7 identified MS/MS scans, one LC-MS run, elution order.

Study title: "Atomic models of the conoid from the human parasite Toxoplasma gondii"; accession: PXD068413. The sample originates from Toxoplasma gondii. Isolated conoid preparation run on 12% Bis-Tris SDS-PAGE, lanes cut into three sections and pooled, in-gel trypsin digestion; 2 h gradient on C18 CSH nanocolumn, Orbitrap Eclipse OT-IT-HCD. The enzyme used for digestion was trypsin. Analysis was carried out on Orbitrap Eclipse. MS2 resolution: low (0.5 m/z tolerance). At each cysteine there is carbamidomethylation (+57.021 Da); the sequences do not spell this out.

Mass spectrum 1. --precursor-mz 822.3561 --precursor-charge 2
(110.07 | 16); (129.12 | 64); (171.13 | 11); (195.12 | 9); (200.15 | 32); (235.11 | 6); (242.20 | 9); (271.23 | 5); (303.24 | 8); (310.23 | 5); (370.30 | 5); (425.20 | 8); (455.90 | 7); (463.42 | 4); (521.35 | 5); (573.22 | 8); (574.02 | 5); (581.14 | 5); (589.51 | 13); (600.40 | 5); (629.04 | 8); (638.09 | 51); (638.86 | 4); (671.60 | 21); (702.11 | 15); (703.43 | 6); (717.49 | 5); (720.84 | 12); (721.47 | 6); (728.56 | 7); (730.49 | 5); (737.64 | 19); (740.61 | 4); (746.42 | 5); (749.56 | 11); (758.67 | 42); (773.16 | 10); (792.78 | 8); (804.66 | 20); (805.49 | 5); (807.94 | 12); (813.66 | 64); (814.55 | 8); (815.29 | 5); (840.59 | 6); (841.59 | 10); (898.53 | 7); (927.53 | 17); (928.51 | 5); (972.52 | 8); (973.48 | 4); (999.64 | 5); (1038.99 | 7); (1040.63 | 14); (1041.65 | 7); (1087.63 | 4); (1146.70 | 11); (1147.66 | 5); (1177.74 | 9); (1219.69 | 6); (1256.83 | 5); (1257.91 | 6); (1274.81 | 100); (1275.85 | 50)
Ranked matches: {"HGDDSSFGPGSHATGSK": "strong"}
Share of listed intensity explained: 23%
Protein: Clu domain-containing protein (TGME49_240380, S8F7I2)
Interpreted peaks:
* 463.42 = y5
* 600.40 = y6
* 841.59 = y9
* 898.53 = y10
* 1219.69 = y13
* 195.12 = b2
* 310.23 = b3
* 425.20 = b4
* 746.42 = b7
* 749.56 = b16 2+
* 129.12 = y1-H2O
* 581.14 = b6-H2O
* 813.66 = precursor-H2O 2+

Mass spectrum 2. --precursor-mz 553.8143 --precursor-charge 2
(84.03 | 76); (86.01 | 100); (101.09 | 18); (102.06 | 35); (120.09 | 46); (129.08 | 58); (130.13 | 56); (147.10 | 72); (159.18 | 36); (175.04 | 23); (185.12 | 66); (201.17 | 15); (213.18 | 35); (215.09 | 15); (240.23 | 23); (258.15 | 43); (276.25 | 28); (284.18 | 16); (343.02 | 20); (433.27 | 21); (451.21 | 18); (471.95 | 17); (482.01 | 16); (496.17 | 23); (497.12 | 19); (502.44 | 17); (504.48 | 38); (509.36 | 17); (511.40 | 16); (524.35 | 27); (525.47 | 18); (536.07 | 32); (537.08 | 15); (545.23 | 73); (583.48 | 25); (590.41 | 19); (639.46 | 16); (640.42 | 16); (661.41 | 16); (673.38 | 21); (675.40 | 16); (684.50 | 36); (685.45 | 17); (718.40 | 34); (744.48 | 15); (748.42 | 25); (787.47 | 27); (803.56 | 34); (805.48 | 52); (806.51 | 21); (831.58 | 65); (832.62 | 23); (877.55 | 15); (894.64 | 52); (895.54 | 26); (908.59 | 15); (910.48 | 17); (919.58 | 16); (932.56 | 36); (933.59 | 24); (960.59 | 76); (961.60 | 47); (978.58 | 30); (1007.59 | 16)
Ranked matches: {"VIVRDTFEK": "very strong"}
Share of listed intensity explained: 48%
Protein: protein disulfide-isomerase (TGME49_238040, S8GGD3)
Interpreted peaks:
* 147.10 = y1
* 276.25 = y2
* 524.35 = y4
* 639.46 = y5
* 894.64 = y7
* 1007.59 = y8
* 504.48 = y8 2+
* 213.18 = b2
* 583.48 = b5
* 684.50 = b6
* 831.58 = b7
* 960.59 = b8
* 129.08 = y1-H2O
* 877.55 = y7-NH3
* 185.12 = a2
* 545.23 = precursor-H2O 2+
* 86.01 = L/I immonium
* 120.09 = F immonium
* 685.45 = b6 13C
* 832.62 = b7 13C
* 895.54 = y7 13C
* 961.60 = b8 13C

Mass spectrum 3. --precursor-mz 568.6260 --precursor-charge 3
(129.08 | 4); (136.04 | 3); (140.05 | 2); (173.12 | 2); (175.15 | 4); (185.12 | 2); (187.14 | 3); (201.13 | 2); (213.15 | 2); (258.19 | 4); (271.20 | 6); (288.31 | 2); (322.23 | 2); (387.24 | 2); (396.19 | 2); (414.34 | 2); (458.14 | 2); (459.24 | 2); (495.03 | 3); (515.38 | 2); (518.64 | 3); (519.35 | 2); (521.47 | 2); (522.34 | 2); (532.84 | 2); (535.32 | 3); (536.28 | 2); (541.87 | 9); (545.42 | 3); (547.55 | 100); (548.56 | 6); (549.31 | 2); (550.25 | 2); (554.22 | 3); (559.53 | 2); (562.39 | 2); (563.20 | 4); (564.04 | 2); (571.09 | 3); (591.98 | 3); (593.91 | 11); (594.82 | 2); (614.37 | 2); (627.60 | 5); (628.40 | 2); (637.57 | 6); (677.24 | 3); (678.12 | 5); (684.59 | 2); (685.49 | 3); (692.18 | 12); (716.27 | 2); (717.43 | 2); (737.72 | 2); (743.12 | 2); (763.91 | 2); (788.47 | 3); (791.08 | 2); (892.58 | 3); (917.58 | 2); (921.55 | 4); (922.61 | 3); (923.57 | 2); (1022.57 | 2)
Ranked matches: {"ETSLSPTACSKPANLK": "very strong"}
Share of listed intensity explained: 9%
Protein: NLI interacting factor family phosphatase (TGME49_202550, S8F348)
Interpreted peaks:
* 495.03 = y9 2+
* 545.42 = y10 2+
* 593.91 = y11 2+
* 637.57 = y12 2+
* 129.08 = y1-H2O

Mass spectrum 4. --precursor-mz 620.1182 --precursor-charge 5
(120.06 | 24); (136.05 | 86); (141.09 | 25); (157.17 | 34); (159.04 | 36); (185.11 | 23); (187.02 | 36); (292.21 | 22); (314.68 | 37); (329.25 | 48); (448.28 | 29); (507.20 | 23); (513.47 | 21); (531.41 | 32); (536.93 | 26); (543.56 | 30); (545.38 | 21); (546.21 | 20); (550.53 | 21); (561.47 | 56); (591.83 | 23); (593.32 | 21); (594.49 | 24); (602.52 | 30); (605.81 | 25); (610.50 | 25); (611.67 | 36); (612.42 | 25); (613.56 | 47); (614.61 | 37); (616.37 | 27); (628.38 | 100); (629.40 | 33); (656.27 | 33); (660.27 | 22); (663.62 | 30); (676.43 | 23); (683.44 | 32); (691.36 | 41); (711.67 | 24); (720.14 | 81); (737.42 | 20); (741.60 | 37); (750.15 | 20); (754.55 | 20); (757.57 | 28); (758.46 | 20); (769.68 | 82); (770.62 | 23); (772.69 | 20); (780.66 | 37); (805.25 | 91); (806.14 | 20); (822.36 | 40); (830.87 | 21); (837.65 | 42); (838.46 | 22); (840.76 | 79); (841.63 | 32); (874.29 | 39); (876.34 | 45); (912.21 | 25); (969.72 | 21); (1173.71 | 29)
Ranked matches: {"GEYQESRPLGASAAAAVGAHPVHVLPSDGPR": "very strong"}
Share of listed intensity explained: 45%
Protein: Uncharacterized protein (TGME49_278450, S8EWC4)
Interpreted peaks:
* 329.25 = y3
* 531.41 = y5
* 628.38 = y6
* 314.68 = y6 2+
* 741.60 = y7
* 1173.71 = y11
* 720.14 = y14 2+
* 769.68 = y15 2+
* 805.25 = y16 2+
* 876.34 = y18 2+
* 750.15 = y24 3+
* 187.02 = b2
* 780.66 = b16 2+
* 157.17 = y1-H2O
* 676.43 = b6-H2O
* 159.04 = a2
* 513.47 = y15 3+ or y5-H2O
* 840.76 = y17 2+ or y8
* 136.05 = Y immonium
* 629.40 = y6 13C

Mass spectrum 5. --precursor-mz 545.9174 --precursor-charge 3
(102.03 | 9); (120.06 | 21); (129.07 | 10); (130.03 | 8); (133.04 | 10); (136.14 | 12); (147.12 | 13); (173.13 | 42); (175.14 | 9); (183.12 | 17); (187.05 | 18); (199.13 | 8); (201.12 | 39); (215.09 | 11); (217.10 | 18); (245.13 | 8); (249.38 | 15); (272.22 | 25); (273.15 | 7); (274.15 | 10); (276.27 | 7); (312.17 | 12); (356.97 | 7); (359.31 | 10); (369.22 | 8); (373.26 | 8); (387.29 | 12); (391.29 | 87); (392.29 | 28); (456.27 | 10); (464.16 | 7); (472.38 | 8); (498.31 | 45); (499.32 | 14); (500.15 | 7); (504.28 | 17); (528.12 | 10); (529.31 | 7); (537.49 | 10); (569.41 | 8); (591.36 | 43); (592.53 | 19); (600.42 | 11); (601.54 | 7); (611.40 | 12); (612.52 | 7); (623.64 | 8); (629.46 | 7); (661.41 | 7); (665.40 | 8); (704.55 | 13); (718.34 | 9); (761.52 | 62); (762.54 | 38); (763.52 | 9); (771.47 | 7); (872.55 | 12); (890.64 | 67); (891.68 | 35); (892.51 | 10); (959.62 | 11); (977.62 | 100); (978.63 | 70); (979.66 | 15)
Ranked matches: {"DVETESGFCLPEPR": "strong"}
Share of listed intensity explained: 19%
Protein: Kinesin motor domain-containing protein (TGME49_267370, S8EYX5)
Interpreted peaks:
* 175.14 = y1
* 272.22 = y2
* 201.12 = y3 2+
* 498.31 = y4
* 611.40 = y5
* 771.47 = y6
* 215.09 = b2
* 661.41 = b6
* 718.34 = b7
* 504.28 = b9-H2O 2+
* 187.05 = a2
* 120.06 = F immonium
* 499.32 = y4 13C

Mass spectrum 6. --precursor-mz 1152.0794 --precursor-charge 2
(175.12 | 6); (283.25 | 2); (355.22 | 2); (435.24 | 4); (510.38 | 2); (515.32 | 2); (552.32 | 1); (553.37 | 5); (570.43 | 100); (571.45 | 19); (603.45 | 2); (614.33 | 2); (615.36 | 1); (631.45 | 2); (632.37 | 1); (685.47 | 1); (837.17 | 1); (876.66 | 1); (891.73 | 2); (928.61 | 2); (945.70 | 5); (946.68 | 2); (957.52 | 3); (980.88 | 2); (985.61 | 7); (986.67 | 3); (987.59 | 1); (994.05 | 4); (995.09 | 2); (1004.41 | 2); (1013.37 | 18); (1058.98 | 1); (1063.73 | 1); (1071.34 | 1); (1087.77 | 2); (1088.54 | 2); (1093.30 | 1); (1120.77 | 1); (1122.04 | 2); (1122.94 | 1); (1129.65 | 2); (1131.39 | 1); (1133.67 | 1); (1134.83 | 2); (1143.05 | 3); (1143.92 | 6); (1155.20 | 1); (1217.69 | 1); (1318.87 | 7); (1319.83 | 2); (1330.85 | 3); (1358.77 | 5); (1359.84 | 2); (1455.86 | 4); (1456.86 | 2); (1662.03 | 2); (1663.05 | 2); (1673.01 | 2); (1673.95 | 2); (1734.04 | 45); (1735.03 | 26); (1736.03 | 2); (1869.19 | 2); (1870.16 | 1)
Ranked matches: {"YDRPVPQEPYIPYDPNALR": "very strong"}
Share of listed intensity explained: 80%
Protein: Uncharacterized protein (TGME49_315510, A0A125YVR2)
Interpreted peaks:
* 175.12 = y1
* 570.43 = y5
* 945.70 = y8
* 1318.87 = y11
* 1673.01 = y14
* 1013.37 = y17 2+
* 435.24 = b3
* 985.61 = b8
* 1358.77 = b11
* 1455.86 = b12
* 1734.04 = b14
* 553.37 = y5-NH3
* 1004.41 = y17-H2O 2+
* 957.52 = a8
* 1330.85 = a11
* 1143.05 = precursor-H2O 2+
* 571.45 = y5 13C
* 946.68 = y8 13C
* 986.67 = b8 13C
* 1319.83 = y11 13C
* 1359.84 = b11 13C
* 1456.86 = b12 13C
* 1673.95 = y14 13C
* 1735.03 = b14 13C

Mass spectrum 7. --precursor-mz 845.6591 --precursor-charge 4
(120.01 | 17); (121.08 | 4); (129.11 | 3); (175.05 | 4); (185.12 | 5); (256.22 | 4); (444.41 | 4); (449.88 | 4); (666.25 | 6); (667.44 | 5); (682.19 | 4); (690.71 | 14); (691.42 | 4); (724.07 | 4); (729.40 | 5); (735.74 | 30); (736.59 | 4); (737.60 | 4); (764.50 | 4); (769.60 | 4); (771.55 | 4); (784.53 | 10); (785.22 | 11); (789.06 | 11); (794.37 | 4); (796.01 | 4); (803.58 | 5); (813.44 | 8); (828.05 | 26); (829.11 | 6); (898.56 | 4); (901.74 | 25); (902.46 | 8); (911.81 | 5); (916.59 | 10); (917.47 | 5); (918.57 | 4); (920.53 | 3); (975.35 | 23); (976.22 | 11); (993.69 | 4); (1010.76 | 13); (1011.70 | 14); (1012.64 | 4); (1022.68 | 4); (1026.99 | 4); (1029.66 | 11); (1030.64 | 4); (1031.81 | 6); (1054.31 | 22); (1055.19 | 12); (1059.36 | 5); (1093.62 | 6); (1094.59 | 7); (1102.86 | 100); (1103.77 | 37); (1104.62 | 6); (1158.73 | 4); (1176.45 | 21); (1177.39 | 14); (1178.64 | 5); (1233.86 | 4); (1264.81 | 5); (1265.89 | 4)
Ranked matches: {"EEKGEETLLFPSAFFSSSSERPLPGHESER": "strong"}
Share of listed intensity explained: 56%
Protein: NUP210 Ig-like domain-containing protein (TGME49_297745, S8GJZ6)
Interpreted peaks:
* 175.05 = y1
* 828.05 = y15 2+
* 901.74 = y16 2+
* 975.35 = y17 2+
* 1010.76 = y18 2+
* 1054.31 = y19 2+
* 1102.86 = y20 2+
* 735.74 = y20 3+
* 444.41 = b4
* 916.59 = b8
* 1029.66 = b9
* 794.37 = y7-NH3
* 785.22 = b7-H2O
* 1011.70 = b9-H2O
* 784.53 = y14 2+ or y21 3+
* 1176.45 = b10 or y21 2+
* 120.01 = F immonium
* 917.47 = b8 13C
* 1012.64 = b9-H2O 13C
* 1030.64 = b9 13C